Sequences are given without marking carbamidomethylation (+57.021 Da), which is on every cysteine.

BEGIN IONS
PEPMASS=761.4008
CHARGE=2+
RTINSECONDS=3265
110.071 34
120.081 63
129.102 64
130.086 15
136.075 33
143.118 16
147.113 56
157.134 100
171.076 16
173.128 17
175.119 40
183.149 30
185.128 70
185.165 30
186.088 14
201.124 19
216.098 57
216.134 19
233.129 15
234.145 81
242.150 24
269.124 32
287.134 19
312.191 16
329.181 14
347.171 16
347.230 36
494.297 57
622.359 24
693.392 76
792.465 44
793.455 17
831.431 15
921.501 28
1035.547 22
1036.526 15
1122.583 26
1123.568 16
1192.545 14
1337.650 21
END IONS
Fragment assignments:
m/z 120.08: Imm-F
m/z 129.10: y1-H2O
m/z 130.09: y1-NH3
m/z 147.11: y1
m/z 157.13: a2
m/z 173.13: internal LS-CO
m/z 185.13: b2
m/z 186.09: internal AGG
m/z 201.12: internal LS
m/z 216.10: internal GGT
m/z 216.13: y2-H2O
m/z 234.15: y2
m/z 242.15: b3
m/z 287.13: internal AGGT
m/z 347.17: internal AQF
m/z 347.23: y3
m/z 494.30: y4
m/z 622.36: y5
m/z 693.39: y6
m/z 792.47: y7
m/z 921.50: y8
m/z 1035.55: y9
m/z 1122.58: y10
Best match: IAGGTSNEVAQFLSK
Match confidence: 99%
PTMs: none | Monoisotopic mass: 1520.7835 Da | Precursor mass error: +2.3 ppm | Matched intensity: 72% | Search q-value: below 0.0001 | Protein: Epithelial splicing regulatory protein 1 (ESRP1, Q6NXG1) | Position in protein: 308-322 | Organism: Homo sapiens | Precursor neutral mass: 1520.787 Da | Stretches of unproven order: I1-A2, G4-T5

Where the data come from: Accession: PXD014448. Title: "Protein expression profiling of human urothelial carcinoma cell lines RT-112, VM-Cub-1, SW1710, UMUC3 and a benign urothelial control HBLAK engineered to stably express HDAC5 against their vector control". The sample material stems from Homo sapiens. Cleavage enzyme: trypsin. Instrument: Q Exactive; fragmentation: HCD.